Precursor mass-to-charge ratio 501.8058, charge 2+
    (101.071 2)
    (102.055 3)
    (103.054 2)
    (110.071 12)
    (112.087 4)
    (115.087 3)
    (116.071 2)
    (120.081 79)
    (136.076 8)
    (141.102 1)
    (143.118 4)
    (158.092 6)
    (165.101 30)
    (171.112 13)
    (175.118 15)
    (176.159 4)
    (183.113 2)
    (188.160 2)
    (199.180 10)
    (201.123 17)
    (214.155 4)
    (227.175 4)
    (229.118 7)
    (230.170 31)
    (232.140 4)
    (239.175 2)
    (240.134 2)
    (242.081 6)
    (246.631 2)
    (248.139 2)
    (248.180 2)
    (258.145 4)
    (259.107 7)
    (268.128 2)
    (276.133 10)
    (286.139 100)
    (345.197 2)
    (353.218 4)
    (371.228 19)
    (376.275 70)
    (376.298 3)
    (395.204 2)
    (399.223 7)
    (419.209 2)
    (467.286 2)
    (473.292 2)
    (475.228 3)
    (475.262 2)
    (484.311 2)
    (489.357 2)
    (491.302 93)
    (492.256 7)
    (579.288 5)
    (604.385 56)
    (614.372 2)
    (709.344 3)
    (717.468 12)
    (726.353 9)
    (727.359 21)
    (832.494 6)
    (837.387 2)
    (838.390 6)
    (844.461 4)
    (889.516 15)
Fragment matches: 376.28 (y1 +K(tmt)) | 491.30 (y2 +D) | 604.39 (y3 +I) | 717.47 (y4 +L) | 832.49 (y5 +D) | 889.52 (y6 +G) | 171.11 (b2 +IG) | 286.14 (b3 +D) | 399.22 (b4 +L) | 473.29 (y2-H2O) | 268.13 (b3-H2O) | 143.12 (a2) | 258.15 (a3) | 371.23 (a4) | 199.18 (int(LI-CO)) | 201.12 (int(DL-CO)) | 227.18 (int(LI)) | 229.12 (int(DL)) | 230.17 (tag ion)
Plausible peptides:
  IGDLIDK(tmt), probability 50%
  LGDLLDK(tmt), probability 50%
Leucine and isoleucine cannot be told apart here.

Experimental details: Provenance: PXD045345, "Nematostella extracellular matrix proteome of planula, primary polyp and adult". The biological material was derived from Nematostella vectensis. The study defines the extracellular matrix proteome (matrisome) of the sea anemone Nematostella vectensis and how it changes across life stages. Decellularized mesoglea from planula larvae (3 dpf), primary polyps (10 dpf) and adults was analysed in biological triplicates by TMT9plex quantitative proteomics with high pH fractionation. Recorded for this sample: material: decellularized mesoglea (extracellular matrix). The protease used was trypsin. The instrument used was Q Exactive.